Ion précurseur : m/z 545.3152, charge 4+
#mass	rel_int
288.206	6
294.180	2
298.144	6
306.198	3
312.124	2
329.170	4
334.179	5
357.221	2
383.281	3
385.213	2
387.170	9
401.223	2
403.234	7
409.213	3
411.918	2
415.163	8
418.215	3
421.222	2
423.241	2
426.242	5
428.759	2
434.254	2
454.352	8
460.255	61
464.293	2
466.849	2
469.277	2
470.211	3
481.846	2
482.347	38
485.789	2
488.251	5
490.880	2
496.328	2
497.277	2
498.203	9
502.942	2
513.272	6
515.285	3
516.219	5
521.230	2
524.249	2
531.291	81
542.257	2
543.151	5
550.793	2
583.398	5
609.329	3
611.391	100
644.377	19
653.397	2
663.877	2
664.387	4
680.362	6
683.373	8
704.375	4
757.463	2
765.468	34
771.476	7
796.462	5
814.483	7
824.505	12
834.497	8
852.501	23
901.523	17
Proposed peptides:
1) IRLVEPGSPAEKSGLLAGDRL (firm, 99%)
Mods: none | Calculated mass: 2177.2168 Da | Intensity explained: 75% | Bond coverage: 13 of 20 | Species: Camelus dromedarius | Order not shown by the fragments: I1-L3, P6-G7, P9-K12, R20-L21
Explained peaks:
288.206	y2+ +RL
403.234	y3+ +D
460.255	y4+ +G
531.291	y5+ +A
644.377	y6+ +L
757.463	y7+ +L
814.483	y8+ +G
901.523	y9+ +S
663.877	y13++
383.281	b3+ +IRL
482.347	b4+ +V
611.391	b5+ +E
306.198	b5++
765.468	b7+ +PG
852.501	b8+ +S
834.497	b8-H2O+
454.352	a4+
583.398	a5+
824.505	a8+
298.144	PAE internal
513.272	PAEKS internal

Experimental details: Sample source (organism): Camelus dromedarius. Recorded for this sample: run type: fraction series; material: supraoptic nucleus; setting: winter; extract: aqueous 2,5-dihydroxybenzoic acid extract, C18 HPLC fraction. No digest: the peptides were measured without adding a protease. The mass spectrometer was impact HD.